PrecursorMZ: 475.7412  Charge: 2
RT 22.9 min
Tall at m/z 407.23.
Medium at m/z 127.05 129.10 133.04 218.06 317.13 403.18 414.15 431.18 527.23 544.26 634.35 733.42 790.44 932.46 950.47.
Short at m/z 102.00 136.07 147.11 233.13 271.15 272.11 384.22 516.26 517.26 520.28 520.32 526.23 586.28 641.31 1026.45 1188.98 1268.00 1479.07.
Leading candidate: C[Carbamidomethyl]GVNIPYK
Est. probability: 50%
Could also be: C[Carbamidomethyl]GVNLPYK 50%
Mass alone cannot separate the I and L versions.
Observed mass: 949.468 Da
Peak identities for the leading candidate:
407.23 → y3
950.47 → prec
634.35 → y5
218.06 → b2
431.18 → b4
133.04 → a1
544.26 → b5
790.44 → y7
317.13 → b3
414.15 → b4-NH3
733.42 → y6
129.10 → y1-H2O
527.23 → b5-NH3
403.18 → a4
136.07 → imm(Y)
147.11 → y1
641.31 → b6
520.32 → y4

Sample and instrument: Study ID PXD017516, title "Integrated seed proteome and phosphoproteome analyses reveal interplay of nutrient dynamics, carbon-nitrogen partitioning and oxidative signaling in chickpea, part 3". Sample origin: Cicer arietinum. Phenol extraction with methanolic ammonium acetate precipitation, TFE-based in-solution trypsin digestion, TiO2 phosphopeptide enrichment; LC-MS/MS on TripleTOF 6600. enzyme=trypsin. Acquisition instrument: TripleTOF 6600.